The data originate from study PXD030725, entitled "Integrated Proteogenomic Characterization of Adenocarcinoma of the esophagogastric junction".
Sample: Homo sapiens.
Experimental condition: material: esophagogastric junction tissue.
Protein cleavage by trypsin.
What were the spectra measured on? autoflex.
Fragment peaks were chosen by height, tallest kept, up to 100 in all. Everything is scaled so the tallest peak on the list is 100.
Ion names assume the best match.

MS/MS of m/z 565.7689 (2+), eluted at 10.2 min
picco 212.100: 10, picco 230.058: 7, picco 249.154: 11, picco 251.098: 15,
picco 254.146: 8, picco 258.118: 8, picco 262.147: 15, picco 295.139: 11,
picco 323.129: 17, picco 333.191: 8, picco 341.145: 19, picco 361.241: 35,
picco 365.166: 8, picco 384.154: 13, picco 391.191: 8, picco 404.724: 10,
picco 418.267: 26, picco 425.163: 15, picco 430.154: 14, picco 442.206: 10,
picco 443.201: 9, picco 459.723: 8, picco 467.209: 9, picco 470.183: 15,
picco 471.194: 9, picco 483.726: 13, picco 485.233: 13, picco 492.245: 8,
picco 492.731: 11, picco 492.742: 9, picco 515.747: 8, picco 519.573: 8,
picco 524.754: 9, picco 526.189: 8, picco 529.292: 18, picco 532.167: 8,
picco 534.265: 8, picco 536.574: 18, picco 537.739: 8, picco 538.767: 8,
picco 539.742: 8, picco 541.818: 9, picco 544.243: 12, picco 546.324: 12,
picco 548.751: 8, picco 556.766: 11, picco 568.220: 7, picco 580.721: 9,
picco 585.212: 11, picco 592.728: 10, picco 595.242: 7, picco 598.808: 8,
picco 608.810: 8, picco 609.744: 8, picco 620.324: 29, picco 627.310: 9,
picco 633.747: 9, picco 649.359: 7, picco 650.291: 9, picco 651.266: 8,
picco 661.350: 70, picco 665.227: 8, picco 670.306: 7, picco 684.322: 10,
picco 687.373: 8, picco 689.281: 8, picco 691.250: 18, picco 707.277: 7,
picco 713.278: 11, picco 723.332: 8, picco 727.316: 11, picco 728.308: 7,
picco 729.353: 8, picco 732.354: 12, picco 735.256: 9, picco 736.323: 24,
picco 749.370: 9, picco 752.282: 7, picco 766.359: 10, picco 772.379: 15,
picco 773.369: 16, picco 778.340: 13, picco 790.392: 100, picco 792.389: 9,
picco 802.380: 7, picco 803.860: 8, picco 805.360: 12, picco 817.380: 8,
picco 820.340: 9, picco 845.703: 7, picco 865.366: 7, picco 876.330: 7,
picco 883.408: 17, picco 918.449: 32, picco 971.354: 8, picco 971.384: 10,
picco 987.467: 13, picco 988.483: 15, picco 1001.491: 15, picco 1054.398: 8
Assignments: {"y3 +LTK": 361.241, "y4 +G": 418.267, "y5 +Q": 546.324, "y6 +D": 661.350, "y7 +E": 790.392, "y8 +Q": 918.449, "y8²⁺": 459.723, "b3 +(+26)-EGQ": 341.145, "b4 +E": 470.183, "b5 +D": 585.212, "b6 +Q": 713.278, "y5-NH3": 529.292, "y7-H2O": 772.379, "y7-NH3": 773.369, "b7-H2O": 752.282, "b8-H2O": 865.366, "prec-H2O²⁺": 556.766, "internal-GQED": 430.154}
Candidate: (+26)-EGQEDQGLTK
Est. probability: 80%